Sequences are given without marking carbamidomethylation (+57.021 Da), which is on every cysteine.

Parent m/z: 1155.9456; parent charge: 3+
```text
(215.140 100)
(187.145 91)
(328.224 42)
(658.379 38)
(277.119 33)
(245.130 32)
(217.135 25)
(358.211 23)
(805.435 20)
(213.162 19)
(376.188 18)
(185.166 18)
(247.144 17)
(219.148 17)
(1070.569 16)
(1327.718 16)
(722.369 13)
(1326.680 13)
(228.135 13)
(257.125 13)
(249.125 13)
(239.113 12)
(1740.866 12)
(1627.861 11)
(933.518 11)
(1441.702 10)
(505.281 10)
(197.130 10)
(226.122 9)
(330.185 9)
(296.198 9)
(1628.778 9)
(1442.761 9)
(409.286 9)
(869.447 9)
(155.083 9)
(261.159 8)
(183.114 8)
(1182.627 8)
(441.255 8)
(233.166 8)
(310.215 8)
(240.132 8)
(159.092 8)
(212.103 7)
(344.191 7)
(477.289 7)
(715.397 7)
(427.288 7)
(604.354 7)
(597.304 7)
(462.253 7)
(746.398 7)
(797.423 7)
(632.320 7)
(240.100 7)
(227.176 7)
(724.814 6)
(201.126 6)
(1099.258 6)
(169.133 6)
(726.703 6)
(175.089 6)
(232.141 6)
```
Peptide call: TLLVFEVQQPFLFVLWDQQHKFPVFM(ox)GR
Confidence: weak
Alternatives: nothing close
Neutral mass: 3464.815 Da
Fragment annotation: {"232.141": "y2 +GR", "722.369": "y6", "215.140": "b2 +TL", "328.224": "b3 +L", "427.288": "b4 +V", "805.435": "y7-CH4SO", "197.130": "b2-H2O", "310.215": "b3-H2O", "409.286": "b4-H2O", "187.145": "a2", "358.211": "internal-PFL", "376.188": "internal-VFE", "505.281": "internal-PFLF", "604.354": "internal-PFLFV", "159.092": "imm W"}

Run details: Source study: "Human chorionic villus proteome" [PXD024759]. Taxonomy: Homo sapiens. Sample details: material: chorionic villus. Proteins were subjected to digestion with trypsin. MS used: Q Exactive.